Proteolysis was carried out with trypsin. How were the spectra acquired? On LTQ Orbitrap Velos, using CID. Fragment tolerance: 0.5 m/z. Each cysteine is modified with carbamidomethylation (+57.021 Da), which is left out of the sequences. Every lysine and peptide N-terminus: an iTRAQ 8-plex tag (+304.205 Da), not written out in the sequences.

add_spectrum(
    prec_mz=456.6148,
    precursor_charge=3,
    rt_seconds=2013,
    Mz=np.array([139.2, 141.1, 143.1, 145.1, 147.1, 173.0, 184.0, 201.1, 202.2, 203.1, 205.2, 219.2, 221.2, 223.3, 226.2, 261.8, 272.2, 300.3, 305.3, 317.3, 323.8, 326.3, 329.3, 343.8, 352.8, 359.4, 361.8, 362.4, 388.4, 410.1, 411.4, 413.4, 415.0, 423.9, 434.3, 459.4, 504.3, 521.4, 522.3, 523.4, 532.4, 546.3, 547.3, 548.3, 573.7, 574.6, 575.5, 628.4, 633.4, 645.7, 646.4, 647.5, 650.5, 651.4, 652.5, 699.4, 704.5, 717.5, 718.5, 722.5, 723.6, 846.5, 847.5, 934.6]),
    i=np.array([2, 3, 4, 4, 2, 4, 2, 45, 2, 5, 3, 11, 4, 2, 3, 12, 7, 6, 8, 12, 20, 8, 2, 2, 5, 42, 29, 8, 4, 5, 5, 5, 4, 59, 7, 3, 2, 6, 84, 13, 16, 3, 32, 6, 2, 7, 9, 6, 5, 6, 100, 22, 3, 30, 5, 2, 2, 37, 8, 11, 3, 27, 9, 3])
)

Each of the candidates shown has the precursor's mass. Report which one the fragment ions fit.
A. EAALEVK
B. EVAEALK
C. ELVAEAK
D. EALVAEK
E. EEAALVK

The answer is ELVAEAK, option C. The matched b and y ions number 3 for A, 3 for B, 14 for C, 6 for D and 3 for E.

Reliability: 0.99
Peaks accounted for: 226.2 = y1^2+ | 261.8 = y2^2+ | 323.8 = b3^2+ | 326.3 = y3^2+ | 359.4 = b4^2+ | 361.8 = y4^2+ | 411.4 = y5^2+ | 423.9 = b5^2+ | 522.3 = y2 | 523.4 = y2 isotope | 547.3 = b2 | 548.3 = b2 isotope | 628.4 = b3-H2O | 633.4 = y3-H2O | 646.4 = b3 | 647.5 = b3 isotope | 651.4 = y3 | 652.5 = y3 isotope | 699.4 = b4-H2O | 704.5 = y4-H2O | 717.5 = b4 | 718.5 = b4 isotope | 722.5 = y4 | 723.6 = y4 isotope | 846.5 = b5 | 847.5 = b5 isotope | 934.6 = y6